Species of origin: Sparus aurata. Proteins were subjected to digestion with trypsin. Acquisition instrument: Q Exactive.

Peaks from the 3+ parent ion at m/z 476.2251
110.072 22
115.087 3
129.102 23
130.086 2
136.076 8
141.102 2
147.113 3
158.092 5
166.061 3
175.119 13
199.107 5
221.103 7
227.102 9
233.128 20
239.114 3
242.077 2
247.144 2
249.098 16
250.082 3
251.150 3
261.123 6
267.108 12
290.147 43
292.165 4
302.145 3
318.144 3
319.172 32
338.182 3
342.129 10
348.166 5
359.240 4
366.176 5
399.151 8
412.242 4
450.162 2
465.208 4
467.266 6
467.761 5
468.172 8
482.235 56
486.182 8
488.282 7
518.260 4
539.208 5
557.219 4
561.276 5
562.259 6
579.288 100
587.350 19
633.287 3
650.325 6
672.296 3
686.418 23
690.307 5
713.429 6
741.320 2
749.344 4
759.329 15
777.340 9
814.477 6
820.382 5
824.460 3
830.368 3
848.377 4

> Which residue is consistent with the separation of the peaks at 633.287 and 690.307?
Between the peaks lies a gap of 57.020, matching glycine (G), for which the residue mass is 57.021.

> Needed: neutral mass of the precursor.
From (m/z − 1.00728) × 3 we get 1425.653 Da.

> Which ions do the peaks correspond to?
175.12 is y1; 319.17 is y3; 482.24 is y4; 579.29 is y5; 290.15 is y5^2; 650.33 is y6; 292.17 is b2; 518.26 is b4; 633.29 is b5; 690.31 is b6; 777.34 is b7; 848.38 is b8; 158.09 is y1-NH3; 302.15 is y3-NH3; 465.21 is y4-NH3; 561.28 is y5-H2O; 562.26 is y5-NH3; 672.30 is b6-H2O; 759.33 is b7-H2O; 830.37 is b8-H2O; 749.34 is a7; 820.38 is a8; 199.11 is internal-PE-CO; 227.10 is internal-PE; 233.13 is internal-YP-CO; 261.12 is internal-YP; 318.14 is internal-PYG; 342.13 is internal-PED; 399.15 is internal-PEDG; 486.18 is internal-PEDGS; 557.22 is internal-PEDGSA; 136.08 is immonium Y

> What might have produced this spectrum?
1) KYPEDGSAPYGSR (very strong)

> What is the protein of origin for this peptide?
Fructose-1,6-bisphosphatase 1 (fbp1b, A0A671VE97), residues 232 to 244.

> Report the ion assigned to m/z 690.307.
Ion b6 is the peak at m/z 690.307: the first 6 residues (KYPEDG), charge 1+.

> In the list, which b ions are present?
b2, b4, b5, b6, b7 and b8.

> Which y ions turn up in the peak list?
y1, y3, y4, y5 and y6.